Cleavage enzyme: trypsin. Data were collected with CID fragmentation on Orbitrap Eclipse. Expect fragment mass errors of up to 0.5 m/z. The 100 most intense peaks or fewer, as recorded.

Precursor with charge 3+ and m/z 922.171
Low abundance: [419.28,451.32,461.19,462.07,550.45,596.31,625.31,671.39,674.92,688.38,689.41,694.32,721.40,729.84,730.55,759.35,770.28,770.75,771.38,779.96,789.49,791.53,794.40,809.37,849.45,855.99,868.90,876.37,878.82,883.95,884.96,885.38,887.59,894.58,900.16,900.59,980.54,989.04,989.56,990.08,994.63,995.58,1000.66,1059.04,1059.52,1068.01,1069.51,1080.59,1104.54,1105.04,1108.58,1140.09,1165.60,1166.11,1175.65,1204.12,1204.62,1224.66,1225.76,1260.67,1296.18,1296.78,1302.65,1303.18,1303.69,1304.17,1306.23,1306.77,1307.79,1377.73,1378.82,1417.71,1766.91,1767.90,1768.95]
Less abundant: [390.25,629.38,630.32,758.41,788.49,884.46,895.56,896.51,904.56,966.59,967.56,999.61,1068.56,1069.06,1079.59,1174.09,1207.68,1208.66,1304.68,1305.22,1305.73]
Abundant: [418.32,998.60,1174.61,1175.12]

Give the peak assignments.
m/z 390.25: a1
m/z 418.32: b1
m/z 419.28: b1 isotope
m/z 629.38: y6
m/z 630.32: b3
m/z 689.41: y13++
m/z 758.41: y7
m/z 759.35: y7 isotope
m/z 788.49: b5
m/z 789.49: b5 isotope
m/z 883.95: y16++
m/z 895.56: y8
m/z 896.51: y8 isotope
m/z 900.16: b14++
m/z 966.59: y9
m/z 967.56: y9 isotope
m/z 989.04: y18++
m/z 998.60: b7
m/z 999.61: b7 isotope
m/z 1068.01: y20++
m/z 1069.06: b17++
m/z 1079.59: y10
m/z 1080.59: y10 isotope
m/z 1174.09: y22++
m/z 1207.68: y11
m/z 1208.66: y11 isotope
m/z 1224.66: b9
m/z 1225.76: b9 isotope
m/z 1377.73: y13
m/z 1378.82: y13 isotope
m/z 1766.91: y16
m/z 1767.90: y16 isotope

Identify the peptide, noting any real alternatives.
1. (+304.21)-IPDGTPLPEYAVQLAHEAAQLAR (prob. 0.99)

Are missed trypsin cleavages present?
Zero.

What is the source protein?
DUF4865 domain-containing protein (KY5_0853, A0A291Q299), residues 117 to 139.

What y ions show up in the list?
y6, y7, y8, y9, y10, y11, y13, y16, y18, y20 and y22.